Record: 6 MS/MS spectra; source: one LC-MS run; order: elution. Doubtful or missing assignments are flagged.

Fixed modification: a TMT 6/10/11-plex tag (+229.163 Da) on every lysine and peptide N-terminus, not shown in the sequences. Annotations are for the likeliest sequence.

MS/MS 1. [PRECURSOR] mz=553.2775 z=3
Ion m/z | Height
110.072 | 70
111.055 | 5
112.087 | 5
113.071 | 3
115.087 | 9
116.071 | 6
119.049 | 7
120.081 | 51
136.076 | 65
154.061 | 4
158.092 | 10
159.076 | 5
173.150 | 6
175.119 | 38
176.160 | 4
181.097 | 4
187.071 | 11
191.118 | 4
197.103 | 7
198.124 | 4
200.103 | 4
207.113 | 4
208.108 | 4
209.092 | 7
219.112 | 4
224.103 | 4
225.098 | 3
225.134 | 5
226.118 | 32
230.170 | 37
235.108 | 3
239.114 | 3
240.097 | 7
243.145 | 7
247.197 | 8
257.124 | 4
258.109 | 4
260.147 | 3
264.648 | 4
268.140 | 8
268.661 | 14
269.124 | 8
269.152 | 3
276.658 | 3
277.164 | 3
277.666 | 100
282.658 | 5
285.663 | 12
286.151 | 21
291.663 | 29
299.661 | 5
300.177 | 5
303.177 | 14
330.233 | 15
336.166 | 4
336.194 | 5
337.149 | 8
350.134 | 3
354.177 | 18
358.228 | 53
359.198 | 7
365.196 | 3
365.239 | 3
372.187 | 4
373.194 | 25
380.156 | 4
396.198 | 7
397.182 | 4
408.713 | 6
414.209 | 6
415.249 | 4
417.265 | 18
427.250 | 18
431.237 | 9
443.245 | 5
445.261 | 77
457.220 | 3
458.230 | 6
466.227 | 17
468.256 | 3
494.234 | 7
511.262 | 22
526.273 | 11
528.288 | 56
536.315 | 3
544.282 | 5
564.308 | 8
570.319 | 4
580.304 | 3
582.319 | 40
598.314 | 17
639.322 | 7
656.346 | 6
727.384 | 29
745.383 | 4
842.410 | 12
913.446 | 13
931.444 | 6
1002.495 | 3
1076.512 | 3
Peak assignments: 445.261 (b(2)), 110.072 (imm. H), 528.288 (y(4)), 358.228 (b(1)), 120.081 (imm. F), 175.119 (y(1)), 230.170 (cleaved tag), 226.118 (int QP), 727.384 (y(6)), 373.194 (b(4)^2+), 511.262 (y(4)-17), 286.151 (y(2)-17), 417.265 (a(2)), 354.177 (y(9)^3+), 427.250 (b(2)-18), 466.227 (b(6)^2+), 598.314 (b(3)), 330.233 (a(1)), 303.177 (y(2)), 913.446 (y(8)), 842.410 (y(7)), 187.071 (int AD), 158.092 (y(1)-17), 431.237 (y(3)), 639.322 (y(5)-17), 931.444 (b(6)), 656.346 (y(5)), 408.713 (b(5)^2+), 414.209 (y(3)-17), 159.076 (int AD-28), 299.661 (b(3)^2+), 112.087 (imm. R-17), 570.319 (a(3)), 191.118 (int FA-28), 200.103 (int AQ), 264.648 (y(4)^2+), 198.124 (int QP-28), 745.383 (b(4)), 258.109 (int ADA), 257.124 (int QQ), 219.112 (int FA), 580.304 (b(3)-18)
First choice: QSH(ox)FADAQPQQR
Confidence: weak, 40%

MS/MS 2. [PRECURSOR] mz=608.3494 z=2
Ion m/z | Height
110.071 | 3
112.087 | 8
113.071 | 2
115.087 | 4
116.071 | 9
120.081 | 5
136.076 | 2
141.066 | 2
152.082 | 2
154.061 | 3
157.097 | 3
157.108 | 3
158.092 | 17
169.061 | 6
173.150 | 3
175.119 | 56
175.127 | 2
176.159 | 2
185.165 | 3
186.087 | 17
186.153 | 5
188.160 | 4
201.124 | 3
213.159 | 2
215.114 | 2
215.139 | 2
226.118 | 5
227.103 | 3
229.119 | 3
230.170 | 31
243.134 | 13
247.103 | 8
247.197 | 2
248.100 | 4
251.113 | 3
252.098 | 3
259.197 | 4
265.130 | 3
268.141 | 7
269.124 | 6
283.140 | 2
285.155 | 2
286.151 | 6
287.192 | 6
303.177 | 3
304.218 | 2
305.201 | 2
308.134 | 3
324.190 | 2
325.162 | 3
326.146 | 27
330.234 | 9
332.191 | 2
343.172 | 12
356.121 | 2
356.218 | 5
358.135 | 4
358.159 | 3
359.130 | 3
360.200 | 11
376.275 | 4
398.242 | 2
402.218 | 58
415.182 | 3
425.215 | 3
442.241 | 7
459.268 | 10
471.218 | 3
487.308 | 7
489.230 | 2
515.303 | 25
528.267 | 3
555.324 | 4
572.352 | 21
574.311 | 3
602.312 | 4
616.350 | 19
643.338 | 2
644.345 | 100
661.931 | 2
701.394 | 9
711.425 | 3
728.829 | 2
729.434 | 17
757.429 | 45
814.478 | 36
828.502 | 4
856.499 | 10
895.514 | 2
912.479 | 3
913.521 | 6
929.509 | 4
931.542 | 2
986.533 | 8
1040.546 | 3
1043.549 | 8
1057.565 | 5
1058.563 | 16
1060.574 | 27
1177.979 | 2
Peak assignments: 644.345 (b(4)), 402.218 (b(2)), 175.119 (y(1)), 757.429 (b(5)), 814.478 (y(7)), 230.170 (cleaved tag), 515.303 (b(3)), 572.352 (y(5)), 616.350 (a(4)), 729.434 (a(5)), 186.087 (int GQ), 158.092 (y(1)-17), 243.134 (int LE), 343.172 (y(3)-17), 360.200 (y(3)), 856.499 (b(6)), 459.268 (y(4)), 701.394 (y(6)), 112.087 (imm. R-17), 487.308 (a(3)), 442.241 (y(4)-17), 286.151 (y(2)-17), 287.192 (b(1)), 913.521 (b(7)), 356.218 (int LEL), 929.509 (y(8)), 828.502 (a(6)), 259.197 (a(1)), 555.324 (y(5)-17), 358.159 (int DLE), 303.177 (y(2)), 229.119 (int DL), 157.108 (y(1)-18), 912.479 (y(8)-17), 157.097 (int VG), 185.165 (int LV-28), 201.124 (int DL-28), 285.155 (int VGQ), 213.159 (int LV), 215.139 (int LE-28), 398.242 (int LVGQ), 895.514 (b(7)-18)
First choice: GDLELVGQR
Confidence: moderate, 75%

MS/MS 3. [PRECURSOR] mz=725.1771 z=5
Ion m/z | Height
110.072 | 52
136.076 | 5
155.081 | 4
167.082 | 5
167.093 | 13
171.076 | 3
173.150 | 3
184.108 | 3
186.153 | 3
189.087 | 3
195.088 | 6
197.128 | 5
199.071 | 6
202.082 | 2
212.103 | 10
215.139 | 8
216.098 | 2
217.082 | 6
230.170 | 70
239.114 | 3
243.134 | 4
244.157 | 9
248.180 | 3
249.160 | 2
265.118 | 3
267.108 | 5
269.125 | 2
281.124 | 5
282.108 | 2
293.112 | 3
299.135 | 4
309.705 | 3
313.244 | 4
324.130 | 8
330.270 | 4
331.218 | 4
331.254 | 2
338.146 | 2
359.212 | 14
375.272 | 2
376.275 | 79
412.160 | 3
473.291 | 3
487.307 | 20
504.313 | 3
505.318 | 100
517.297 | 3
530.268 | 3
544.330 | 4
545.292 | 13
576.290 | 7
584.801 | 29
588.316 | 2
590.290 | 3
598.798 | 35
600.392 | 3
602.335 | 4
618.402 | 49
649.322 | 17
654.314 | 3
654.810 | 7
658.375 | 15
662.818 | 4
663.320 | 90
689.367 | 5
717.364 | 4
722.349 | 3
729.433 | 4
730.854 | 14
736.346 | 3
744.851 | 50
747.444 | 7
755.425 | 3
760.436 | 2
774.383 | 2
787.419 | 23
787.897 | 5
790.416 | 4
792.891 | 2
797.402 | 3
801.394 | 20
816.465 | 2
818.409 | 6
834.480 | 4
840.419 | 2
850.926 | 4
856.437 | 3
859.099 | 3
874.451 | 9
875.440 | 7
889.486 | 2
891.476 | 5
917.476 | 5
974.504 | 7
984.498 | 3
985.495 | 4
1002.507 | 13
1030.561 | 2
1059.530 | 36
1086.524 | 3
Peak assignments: 505.318 (y(2)), 663.320 (b(9)^2+), 376.275 (y(1)), 230.170 (cleaved tag), 110.072 (imm. H), 744.851 (b(10)^2+), 618.402 (y(3)), 1059.530 (b(7)), 598.798 (b(8)^2+), 787.419 (b(4)), 801.394 (b(11)^2+), 487.307 (y(2)-18), 658.375 (b(3)), 359.212 (b(1)), 167.093 (int GH-28), 545.292 (b(2)), 1002.507 (b(6)), 212.103 (int PN), 244.157 (y(2)-18^2+), 874.451 (b(5)), 324.130 (int GHE), 215.139 (int LE-28), 747.444 (y(4)), 654.810 (b(9)-17^2+), 199.071 (int ES-18), 217.082 (int ES), 195.088 (int GH), 689.367 (int TDDK), 267.108 (int HE), 281.124 (int PNS-18), 136.076 (imm. Y), 299.135 (int PNS), 155.081 (int GP), 331.218 (a(1)), 544.330 (int KEG), 243.134 (int LE), 729.433 (y(4)-18), 834.480 (y(5)), 717.364 (int DDKE), 602.335 (int DKE), 985.495 (b(6)-18 isotope), 850.926 (b(12)^2+), 654.314 (b(9)-18^2+), 189.087 (int ES-28), 856.437 (b(5)-18), 473.291 (int DK), 517.297 (a(2)), 309.705 (y(3)^2+), 984.498 (b(6)-18), 600.392 (y(3)-18), 293.112 (int EY), 184.108 (int PN-28), 590.290 (b(8)-17^2+), 239.114 (int HE-28), 265.118 (int EY-28), 859.099 (b(18)^3+), 202.082 (int NS), 269.125 (int GPN), 588.316 (int DDK), 216.098 (int SQ), 816.465 (y(5)-18)
First choice: EWLESQGHEYIVTDDKEGPNSELEK isolated at M+2
Confidence: very strong, 98%
Elemental formula: C151[13C]12H250N35[15N]3O54; Intensity explained: 82%; Backbone bonds with an ion: 18 of 24; Protein match: Formate dehydrogenase, mitochondrial (KIW84_011478, A0A9D5BF11); Organism: Pisum sativum

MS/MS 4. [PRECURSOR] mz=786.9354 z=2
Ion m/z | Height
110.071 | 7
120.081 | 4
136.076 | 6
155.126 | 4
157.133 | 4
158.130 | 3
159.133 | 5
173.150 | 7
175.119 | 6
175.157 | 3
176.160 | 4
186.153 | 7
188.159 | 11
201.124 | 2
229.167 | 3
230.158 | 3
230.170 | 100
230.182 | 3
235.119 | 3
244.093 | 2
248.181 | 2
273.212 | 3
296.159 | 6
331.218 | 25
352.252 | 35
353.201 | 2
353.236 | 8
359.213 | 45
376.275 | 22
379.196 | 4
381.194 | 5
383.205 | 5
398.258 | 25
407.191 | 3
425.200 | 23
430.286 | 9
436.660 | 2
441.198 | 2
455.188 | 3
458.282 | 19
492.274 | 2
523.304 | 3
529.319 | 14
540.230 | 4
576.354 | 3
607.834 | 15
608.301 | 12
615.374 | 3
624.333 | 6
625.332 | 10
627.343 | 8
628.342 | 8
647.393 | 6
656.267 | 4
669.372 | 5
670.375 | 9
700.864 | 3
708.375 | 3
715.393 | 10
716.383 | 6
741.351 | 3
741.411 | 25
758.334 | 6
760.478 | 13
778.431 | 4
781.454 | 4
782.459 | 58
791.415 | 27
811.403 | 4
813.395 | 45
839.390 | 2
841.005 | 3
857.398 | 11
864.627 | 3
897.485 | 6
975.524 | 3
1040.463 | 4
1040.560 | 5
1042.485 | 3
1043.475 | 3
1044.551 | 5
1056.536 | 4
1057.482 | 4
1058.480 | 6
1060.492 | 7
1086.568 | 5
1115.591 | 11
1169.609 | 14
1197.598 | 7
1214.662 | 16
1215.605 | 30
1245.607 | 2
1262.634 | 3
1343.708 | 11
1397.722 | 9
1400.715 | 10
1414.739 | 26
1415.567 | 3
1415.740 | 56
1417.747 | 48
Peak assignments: 230.170 (cleaved tag), 782.459 (y(5)), 359.213 (b(1)), 791.415 (b(5)), 331.218 (a(1)), 376.275 (y(1)), 458.282 (b(2)), 1214.662 (y(9)), 607.834 (y(9)^2+), 529.319 (b(3)), 1169.609 (a(9)), 1115.591 (y(8)), 430.286 (a(2)), 1197.598 (b(9)), 897.485 (y(6)), 669.372 (y(4)), 1044.551 (y(7)), 120.081 (imm. F), 778.431 (precursor-17^2+), 975.524 (b(7)), 407.191 (int IAAE(na))
First choice: EVAFDIAAEK with a sodium ion in place of a proton (+21.982 Da) (unlocalised)
Confidence: strong, 90%
Protein match: p54 protein (p54, O49927); Organism: Pisum sativum

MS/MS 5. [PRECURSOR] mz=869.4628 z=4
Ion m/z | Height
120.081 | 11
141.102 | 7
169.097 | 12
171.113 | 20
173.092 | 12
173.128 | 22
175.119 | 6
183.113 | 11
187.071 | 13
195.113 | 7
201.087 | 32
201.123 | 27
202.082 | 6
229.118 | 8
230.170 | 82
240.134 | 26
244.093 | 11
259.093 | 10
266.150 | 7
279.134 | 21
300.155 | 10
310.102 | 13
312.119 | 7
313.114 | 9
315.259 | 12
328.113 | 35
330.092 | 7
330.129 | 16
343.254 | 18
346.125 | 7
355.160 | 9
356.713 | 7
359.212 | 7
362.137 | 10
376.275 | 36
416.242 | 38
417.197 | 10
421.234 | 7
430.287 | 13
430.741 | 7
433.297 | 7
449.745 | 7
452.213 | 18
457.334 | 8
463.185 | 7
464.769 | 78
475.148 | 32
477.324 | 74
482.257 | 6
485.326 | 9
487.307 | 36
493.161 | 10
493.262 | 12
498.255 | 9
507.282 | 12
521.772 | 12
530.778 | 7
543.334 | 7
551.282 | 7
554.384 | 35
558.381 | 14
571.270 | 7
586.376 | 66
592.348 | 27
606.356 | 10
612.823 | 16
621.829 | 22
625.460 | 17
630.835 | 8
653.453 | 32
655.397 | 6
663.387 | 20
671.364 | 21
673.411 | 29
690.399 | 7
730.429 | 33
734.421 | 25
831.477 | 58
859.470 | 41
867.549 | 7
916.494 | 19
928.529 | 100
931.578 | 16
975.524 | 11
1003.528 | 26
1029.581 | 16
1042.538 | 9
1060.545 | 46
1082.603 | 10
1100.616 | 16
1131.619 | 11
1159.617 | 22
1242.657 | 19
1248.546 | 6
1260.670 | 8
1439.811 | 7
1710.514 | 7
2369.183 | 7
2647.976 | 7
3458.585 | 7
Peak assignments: 928.529 (y(7)), 230.170 (cleaved tag), 464.769 (y(7)^2+), 477.324 (y(2)), 586.376 (b(4)), 831.477 (y(6)), 1060.545 (b(10)), 859.470 (b(7)), 416.242 (y(6)^2+), 487.307 (b(3)), 376.275 (y(1)), 730.429 (b(6)), 201.087 (int AE), 673.411 (b(5)), 592.348 (y(3)), 201.123 (int VT), 1003.528 (b(9)), 240.134 (int PAA), 734.421 (y(5)), 173.128 (int VT-28), 1159.617 (b(11)), 171.113 (int VA), 663.387 (y(4)), 916.494 (b(8)), 1242.657 (b(12)-18), 452.213 (int PPAAD), 343.254 (b(1)), 330.129 (int AEE), 1029.581 (y(8)), 1100.616 (y(9)), 558.381 (a(4)), 187.071 (int GE), 430.287 (b(2)), 315.259 (a(1)), 169.097 (int PA), 173.092 (int AT), 1131.619 (a(11)), 244.093 (int GEG), 183.113 (int VT-18), 417.197 (int TVES), 259.093 (int EE), 1082.603 (y(9)-18), 300.155 (int VAE), 355.160 (int PAAD), 1042.538 (b(10)-18), 229.118 (int VE), 1260.670 (b(12)), 195.113 (int PP), 312.119 (int AEE-18), 266.150 (int PPA), 141.102 (int PA-28), 655.397 (b(5)-18), 202.082 (int GSG)
First choice: LSGVSGEGSGVTVESSLVAEEAVATPPAADTK isolated at M+1
Confidence: very strong, 99%
Elemental formula: C143[13C]8H251N35[15N]2O55; Intensity explained: 71%; Backbone bonds with an ion: 21 of 31

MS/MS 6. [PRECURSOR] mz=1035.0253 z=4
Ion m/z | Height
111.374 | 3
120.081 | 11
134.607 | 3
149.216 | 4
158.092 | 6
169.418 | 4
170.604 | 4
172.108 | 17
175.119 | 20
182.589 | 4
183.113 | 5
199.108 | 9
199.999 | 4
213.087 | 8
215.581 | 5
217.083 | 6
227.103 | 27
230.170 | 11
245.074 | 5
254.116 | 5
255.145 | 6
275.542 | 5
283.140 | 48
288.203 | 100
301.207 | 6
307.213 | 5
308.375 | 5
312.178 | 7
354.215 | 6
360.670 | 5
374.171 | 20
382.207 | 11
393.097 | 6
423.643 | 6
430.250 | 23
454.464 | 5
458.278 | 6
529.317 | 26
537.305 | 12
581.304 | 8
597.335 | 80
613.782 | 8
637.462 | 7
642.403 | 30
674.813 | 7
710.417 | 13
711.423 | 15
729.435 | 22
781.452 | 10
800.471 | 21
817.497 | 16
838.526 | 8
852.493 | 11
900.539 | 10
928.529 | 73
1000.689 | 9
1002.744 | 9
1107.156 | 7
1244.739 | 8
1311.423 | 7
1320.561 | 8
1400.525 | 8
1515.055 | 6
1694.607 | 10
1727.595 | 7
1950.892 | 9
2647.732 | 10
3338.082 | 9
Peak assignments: 288.203 (y(2)), 597.335 (y(5)), 928.529 (b(7)), 283.140 (int QPG), 642.403 (b(4)), 227.103 (int PE), 529.317 (b(3)), 430.250 (b(2)), 729.435 (b(5)), 800.471 (b(6)), 175.119 (y(1)), 374.171 (int PEF), 711.423 (b(5)-18), 710.417 (y(6)), 120.081 (imm. F), 230.170 (cleaved tag), 382.207 (int PGQV), 852.493 (y(8)), 900.539 (a(7)), 781.452 (y(7)), 199.108 (int PE-28), 213.087 (int DP), 581.304 (int PGQVAQ), 158.092 (y(1)-17), 301.207 (b(1)), 217.083 (int ES)
First choice: AEVLSAQPGQVAQPSSAESENSGDIDPEFLAALPPDIR isolated at M+2
Confidence: strong, 85%
Elemental formula: C176[13C]4H285N46[15N]O64; Intensity explained: 68%; Backbone bonds with an ion: 13 of 37; Protein match: HECT-type E3 ubiquitin transferase (KIW84_051633, A0A9D4WKI4); Organism: Pisum sativum

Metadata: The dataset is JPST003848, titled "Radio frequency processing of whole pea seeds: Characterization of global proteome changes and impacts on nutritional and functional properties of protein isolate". The sample was sourced from Lathyrus oleraceus subsp. oleraceus. Recorded for this sample: material: seed protein isolate. Cleaved with trypsin. Spectra from Q Exactive, fragmentation method HCD.